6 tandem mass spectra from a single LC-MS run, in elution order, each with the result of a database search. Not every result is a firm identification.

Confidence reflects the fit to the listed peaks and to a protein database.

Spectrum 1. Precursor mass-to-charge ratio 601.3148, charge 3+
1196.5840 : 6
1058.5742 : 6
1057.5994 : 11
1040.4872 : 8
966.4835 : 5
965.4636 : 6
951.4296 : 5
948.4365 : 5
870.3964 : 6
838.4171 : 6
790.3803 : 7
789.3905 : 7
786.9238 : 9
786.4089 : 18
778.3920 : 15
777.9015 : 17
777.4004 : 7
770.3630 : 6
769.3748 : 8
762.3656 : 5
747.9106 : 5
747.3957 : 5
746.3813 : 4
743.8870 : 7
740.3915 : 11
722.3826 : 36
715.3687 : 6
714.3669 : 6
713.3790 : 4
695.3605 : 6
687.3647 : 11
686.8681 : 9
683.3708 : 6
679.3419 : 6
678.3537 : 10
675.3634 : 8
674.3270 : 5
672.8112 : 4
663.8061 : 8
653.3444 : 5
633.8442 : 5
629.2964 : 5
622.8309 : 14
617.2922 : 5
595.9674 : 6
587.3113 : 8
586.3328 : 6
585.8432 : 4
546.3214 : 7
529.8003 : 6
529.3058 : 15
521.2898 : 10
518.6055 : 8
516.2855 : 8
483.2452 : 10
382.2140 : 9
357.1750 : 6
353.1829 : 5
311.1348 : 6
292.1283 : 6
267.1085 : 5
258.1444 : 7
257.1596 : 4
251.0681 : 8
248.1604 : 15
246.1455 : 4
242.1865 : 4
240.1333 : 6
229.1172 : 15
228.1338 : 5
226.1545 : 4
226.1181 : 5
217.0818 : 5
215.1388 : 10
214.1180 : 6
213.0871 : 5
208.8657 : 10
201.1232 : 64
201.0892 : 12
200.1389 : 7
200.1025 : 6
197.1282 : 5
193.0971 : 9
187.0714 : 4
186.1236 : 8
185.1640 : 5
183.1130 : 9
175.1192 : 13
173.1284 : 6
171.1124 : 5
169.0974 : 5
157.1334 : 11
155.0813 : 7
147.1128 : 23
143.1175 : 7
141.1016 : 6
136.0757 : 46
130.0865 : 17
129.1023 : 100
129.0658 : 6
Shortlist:
* DLQAQANLRGELNETK selected as M+2	firm, 99%
Mods: none; Chemical formula: C74H126N24O28; Protein match: Uncharacterized protein (pdam_00001018, A0A3M6T619); Order not shown by the fragments: D1-L2, N7-R9, G10-E11, L12-E14
Peaks accounted for:
m/z 129.10: y1-18
m/z 201.12: a2
m/z 722.38: y13^2
m/z 147.11: y1
m/z 786.41: y14^2
m/z 130.09: y1-17
m/z 777.90: y14-17^2
m/z 248.16: y2
m/z 229.12: b2
m/z 622.83: y11^2
m/z 687.36: y12^2 13C
m/z 678.35: y12-17^2
m/z 521.29: y9-18^2
m/z 686.87: y12^2
m/z 587.31: y10^2
m/z 777.40: y14-18^2
m/z 790.38: y7
m/z 1196.58: b11
m/z 715.37: y6-18
m/z 357.18: b3
m/z 713.38: y13-18^2

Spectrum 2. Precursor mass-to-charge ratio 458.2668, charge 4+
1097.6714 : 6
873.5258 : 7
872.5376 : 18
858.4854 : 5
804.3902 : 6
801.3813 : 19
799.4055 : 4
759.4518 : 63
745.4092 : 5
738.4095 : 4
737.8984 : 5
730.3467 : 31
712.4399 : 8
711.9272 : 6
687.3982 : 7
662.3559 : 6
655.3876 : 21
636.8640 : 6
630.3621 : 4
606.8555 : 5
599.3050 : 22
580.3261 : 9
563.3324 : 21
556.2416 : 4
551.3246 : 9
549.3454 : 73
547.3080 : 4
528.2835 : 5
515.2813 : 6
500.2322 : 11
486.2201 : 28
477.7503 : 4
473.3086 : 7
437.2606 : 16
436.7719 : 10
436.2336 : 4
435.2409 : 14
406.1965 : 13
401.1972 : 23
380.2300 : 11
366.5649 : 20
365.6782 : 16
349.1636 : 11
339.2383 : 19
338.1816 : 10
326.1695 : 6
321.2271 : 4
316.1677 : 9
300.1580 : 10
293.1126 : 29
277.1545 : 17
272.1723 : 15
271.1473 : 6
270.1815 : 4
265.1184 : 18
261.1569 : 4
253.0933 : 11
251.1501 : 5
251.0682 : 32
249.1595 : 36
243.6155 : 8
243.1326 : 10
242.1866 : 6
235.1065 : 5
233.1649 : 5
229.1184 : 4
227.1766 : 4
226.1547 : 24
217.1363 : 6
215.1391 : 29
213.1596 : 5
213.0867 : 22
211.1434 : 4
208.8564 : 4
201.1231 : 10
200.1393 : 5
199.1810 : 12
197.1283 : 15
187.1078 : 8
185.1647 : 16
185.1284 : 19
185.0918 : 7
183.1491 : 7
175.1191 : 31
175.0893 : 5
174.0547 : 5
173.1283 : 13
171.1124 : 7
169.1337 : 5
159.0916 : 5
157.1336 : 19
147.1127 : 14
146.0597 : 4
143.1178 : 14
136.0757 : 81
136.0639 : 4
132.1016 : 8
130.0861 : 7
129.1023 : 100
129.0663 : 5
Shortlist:
* LYELPDPKLPVKYPR selected as M+2	firm, 99%
Mods: none; Chemical formula: C88H138N20O22; Order not shown by the fragments: L1-Y2, P7-K8, P10-V11
Peaks accounted for:
m/z 136.08: immonium Y
m/z 549.35: y9^2
m/z 759.45: y6
m/z 249.16: a2
m/z 175.12: y1
m/z 655.39: y11^2
m/z 563.33: y4
m/z 366.56: y9^3
m/z 339.24: int(PKL)
m/z 872.54: y7
m/z 277.15: b2
m/z 437.26: y11^3
m/z 272.17: y2
m/z 435.24: y3
m/z 406.20: b3
m/z 380.23: y6^2
m/z 436.77: y7^2
m/z 1097.67: y9
m/z 711.93: y12^2
m/z 326.17: int(LPD)
m/z 606.86: y10^2

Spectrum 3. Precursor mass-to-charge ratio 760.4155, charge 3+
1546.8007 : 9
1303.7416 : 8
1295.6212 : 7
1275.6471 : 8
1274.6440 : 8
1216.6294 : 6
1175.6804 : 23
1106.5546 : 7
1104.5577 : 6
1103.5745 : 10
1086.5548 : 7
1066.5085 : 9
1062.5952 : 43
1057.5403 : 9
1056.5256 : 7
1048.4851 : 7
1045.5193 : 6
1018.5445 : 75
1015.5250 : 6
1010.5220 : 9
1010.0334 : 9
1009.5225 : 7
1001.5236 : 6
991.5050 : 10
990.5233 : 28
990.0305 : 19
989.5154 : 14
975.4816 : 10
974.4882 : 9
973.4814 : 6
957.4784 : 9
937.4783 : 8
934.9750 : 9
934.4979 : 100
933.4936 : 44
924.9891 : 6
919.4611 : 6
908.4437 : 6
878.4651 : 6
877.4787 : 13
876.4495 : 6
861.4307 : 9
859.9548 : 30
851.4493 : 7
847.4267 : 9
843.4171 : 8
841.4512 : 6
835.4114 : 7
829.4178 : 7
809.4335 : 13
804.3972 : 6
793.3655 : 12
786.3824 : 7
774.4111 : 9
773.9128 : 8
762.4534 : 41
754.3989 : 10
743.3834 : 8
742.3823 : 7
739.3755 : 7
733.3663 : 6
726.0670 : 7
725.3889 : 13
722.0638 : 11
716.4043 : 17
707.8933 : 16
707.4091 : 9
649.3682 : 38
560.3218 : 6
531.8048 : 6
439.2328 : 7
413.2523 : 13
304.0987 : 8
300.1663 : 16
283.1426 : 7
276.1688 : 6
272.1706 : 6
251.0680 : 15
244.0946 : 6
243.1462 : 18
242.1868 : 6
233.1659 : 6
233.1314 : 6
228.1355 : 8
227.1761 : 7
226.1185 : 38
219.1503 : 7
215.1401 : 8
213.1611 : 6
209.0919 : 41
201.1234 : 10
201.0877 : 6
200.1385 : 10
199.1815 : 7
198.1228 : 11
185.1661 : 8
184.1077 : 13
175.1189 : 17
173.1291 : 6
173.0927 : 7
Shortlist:
* NKGLFTADQQLKGDLPIYTR selected as M+1	firm, 99%
Mods: none; Chemical formula: C102H164N28O31; Order not shown by the fragments: P16-I17
Peaks accounted for:
m/z 934.50: y8
m/z 1018.54: y18^2
m/z 933.49: y16^2
m/z 1062.60: y9
m/z 762.45: y6
m/z 226.12: b2-17
m/z 649.37: y5
m/z 859.95: y15^2
m/z 990.52: y17^2 13C
m/z 1175.68: y10
m/z 990.03: y17^2
m/z 243.15: b2
m/z 175.12: y1
m/z 716.40: y12^2
m/z 707.89: y12-17^2
m/z 300.17: b3
m/z 877.48: y7
m/z 809.43: y14^2
m/z 413.25: b4
m/z 722.06: y19^3
m/z 198.12: b4-18^2
m/z 975.48: b9
m/z 754.40: p-17^3
m/z 847.43: b8
m/z 774.41: y13^2 13C
m/z 707.41: y12-18^2
m/z 1010.03: y18-17^2
m/z 957.48: b9-18
m/z 1546.80: y13
m/z 1303.74: y11
m/z 773.91: y13^2
m/z 173.09: int(TA)
m/z 829.42: b8-18
m/z 439.23: y3
m/z 283.14: b3-17
m/z 851.45: y15-17^2
m/z 1009.52: y18-18^2
m/z 1216.63: b11
m/z 531.80: y9^2
m/z 924.99: y16-17^2
m/z 244.09: int(DQ)
m/z 242.19: int(LK)
m/z 276.17: y2
m/z 560.32: b5
m/z 272.17: a3

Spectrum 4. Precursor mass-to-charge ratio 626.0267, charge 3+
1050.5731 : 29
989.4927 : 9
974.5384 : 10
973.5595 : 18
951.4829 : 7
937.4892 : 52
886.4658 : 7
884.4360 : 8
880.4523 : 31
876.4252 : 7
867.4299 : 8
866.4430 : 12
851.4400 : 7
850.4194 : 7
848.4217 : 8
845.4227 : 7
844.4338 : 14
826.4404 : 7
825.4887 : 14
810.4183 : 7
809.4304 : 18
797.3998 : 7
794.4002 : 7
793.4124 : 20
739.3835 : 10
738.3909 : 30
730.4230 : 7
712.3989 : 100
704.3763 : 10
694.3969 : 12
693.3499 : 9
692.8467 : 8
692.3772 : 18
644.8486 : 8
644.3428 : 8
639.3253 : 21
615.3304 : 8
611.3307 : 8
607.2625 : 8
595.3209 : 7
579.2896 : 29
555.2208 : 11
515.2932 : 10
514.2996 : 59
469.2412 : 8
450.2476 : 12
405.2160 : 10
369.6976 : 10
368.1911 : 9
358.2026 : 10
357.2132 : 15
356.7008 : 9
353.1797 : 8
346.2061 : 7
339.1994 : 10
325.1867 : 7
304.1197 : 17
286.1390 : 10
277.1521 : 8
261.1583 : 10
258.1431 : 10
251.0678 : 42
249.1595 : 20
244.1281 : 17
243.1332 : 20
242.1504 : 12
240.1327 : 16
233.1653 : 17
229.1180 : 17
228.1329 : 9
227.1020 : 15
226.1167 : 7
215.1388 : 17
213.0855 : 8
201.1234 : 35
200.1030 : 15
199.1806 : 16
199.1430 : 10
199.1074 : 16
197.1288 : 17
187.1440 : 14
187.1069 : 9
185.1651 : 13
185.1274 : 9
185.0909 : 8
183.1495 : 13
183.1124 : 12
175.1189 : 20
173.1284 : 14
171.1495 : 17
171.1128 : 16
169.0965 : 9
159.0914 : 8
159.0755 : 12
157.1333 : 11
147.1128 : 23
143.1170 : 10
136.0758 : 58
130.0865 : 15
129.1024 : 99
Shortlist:
* YHGPAIVAQLIPTPAAQK selected as M+1	firm, 99%
Mods: none; Chemical formula: C87H139N23O23; Order not shown by the fragments: Y1-I6, P12-T13, P14-A15, A16-Q17
Peaks accounted for:
m/z 712.40: y7
m/z 129.10: y1-18
m/z 514.30: y5
m/z 136.08: immonium Y
m/z 937.49: b9
m/z 738.39: b7
m/z 1050.57: b10
m/z 147.11: y1
m/z 639.33: b6
m/z 809.43: b8
m/z 240.13: int(PAA)
m/z 130.09: y1-17
m/z 825.49: y8
m/z 694.40: y7-18
m/z 405.22: b8^2
m/z 258.14: y2-17
m/z 369.70: b7^2
m/z 356.70: y7^2
m/z 368.19: int(PAAQ)
m/z 469.24: b9^2
m/z 611.33: a6
m/z 346.21: y3
m/z 226.12: int(GPA)

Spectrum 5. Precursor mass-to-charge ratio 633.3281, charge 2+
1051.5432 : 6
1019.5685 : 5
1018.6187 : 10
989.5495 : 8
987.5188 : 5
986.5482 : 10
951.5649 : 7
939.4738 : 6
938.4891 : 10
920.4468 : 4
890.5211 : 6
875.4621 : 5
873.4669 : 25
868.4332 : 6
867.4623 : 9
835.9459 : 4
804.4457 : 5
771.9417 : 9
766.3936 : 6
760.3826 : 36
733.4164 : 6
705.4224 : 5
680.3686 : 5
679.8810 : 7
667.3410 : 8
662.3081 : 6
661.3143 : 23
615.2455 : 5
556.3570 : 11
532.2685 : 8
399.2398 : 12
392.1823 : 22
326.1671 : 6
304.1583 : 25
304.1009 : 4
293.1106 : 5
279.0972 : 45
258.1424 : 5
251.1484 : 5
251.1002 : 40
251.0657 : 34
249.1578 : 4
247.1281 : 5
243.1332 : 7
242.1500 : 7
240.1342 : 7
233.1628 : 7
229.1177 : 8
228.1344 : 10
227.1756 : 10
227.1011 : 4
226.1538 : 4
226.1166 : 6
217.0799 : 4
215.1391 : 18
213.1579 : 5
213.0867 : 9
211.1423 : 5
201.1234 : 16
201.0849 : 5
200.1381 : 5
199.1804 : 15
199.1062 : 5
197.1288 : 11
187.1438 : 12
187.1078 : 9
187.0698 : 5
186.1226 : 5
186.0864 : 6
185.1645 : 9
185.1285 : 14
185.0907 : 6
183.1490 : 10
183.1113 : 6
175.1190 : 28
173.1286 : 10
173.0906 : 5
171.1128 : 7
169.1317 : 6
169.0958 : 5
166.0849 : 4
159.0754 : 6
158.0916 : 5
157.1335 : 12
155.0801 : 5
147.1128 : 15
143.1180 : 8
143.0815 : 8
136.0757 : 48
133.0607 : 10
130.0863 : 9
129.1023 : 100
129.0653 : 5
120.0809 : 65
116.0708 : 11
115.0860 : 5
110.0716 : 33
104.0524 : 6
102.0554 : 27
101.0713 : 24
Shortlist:
* DYLLVELDER selected as M+1	firm, 99%
Mods: none; Chemical formula: C56H89N13O20; Protein match: Glutaredoxin-2, mitochondrial (pdam_00015247, A0A3M6UI22); Order not shown by the fragments: D1-Y2, L7-D8
Peaks accounted for:
m/z 136.08: immonium Y
m/z 279.10: b2
m/z 251.10: a2
m/z 760.38: y6
m/z 175.12: y1
m/z 102.06: immonium E
m/z 873.47: y7
m/z 304.16: y2
m/z 661.31: y5
m/z 392.18: b3
m/z 986.55: y8
m/z 532.27: y4
m/z 158.09: y1-17

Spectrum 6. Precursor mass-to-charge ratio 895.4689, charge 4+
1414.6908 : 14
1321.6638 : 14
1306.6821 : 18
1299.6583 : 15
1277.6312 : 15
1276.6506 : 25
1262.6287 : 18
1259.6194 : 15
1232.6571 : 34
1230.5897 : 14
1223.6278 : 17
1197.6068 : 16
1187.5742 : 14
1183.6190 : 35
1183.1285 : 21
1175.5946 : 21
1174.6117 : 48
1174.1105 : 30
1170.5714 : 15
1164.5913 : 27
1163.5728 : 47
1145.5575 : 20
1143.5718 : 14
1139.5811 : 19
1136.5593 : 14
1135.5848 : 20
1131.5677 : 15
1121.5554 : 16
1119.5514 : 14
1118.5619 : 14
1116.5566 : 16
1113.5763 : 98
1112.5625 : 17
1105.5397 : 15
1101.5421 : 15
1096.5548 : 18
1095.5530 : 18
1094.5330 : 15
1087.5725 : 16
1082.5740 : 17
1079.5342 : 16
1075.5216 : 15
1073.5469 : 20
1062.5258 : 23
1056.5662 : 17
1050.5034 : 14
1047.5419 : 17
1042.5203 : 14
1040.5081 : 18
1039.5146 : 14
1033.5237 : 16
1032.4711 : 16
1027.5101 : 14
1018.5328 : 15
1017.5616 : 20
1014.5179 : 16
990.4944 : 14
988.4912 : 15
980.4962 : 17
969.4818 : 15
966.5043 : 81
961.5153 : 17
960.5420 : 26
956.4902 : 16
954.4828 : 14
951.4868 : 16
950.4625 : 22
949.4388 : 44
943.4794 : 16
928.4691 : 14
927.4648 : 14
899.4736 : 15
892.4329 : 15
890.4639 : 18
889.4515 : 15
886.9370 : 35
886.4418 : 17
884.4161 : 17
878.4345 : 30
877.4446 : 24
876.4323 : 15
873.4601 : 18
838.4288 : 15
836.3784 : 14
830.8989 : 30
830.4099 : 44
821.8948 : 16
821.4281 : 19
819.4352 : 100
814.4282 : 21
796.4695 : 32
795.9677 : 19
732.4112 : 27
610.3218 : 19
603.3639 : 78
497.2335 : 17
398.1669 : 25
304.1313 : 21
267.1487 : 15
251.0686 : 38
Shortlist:
* KKAPEIEPYKPPVISLENEDSVFFSEPFAIR selected as M+2	tentative, 60%
* KKAPEIEPYKPPVISLEN(+0.98)EDSVFFSEPFAIR selected as M+1	speculative, 35%
Deamidation and a 13C precursor both add about 1 Da.
Protein match: Calnexin (pdam_00007231, A0A3M6US49)
Peaks accounted for for the leading candidate:
m/z 819.44: y7
m/z 1113.58: y9
m/z 966.50: y8
m/z 603.36: y5
m/z 1174.61: b21-17^2
m/z 1232.66: b22^2
m/z 796.47: b7
m/z 1174.11: b21-18^2
m/z 732.41: y6
m/z 960.54: b17^2
m/z 950.46: y16^2
m/z 1183.13: b21^2
m/z 1017.56: b18^2
m/z 1073.55: b28^3
m/z 795.97: b14^2
m/z 1139.58: b20^2
m/z 1096.55: y9-17
m/z 890.46: p-18^4
m/z 1095.55: y9-18
m/z 1056.57: b9
m/z 1223.63: b22-18^2
m/z 1299.66: y11
m/z 1414.69: y12
m/z 1050.50: y18^2

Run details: organism=Pocillopora acuta. Experimental condition: material: whole larvae (pool of 10); time: planula larva. The enzyme used for digestion was trypsin. MS instrument: Q Exactive HF | fragmentation: HCD.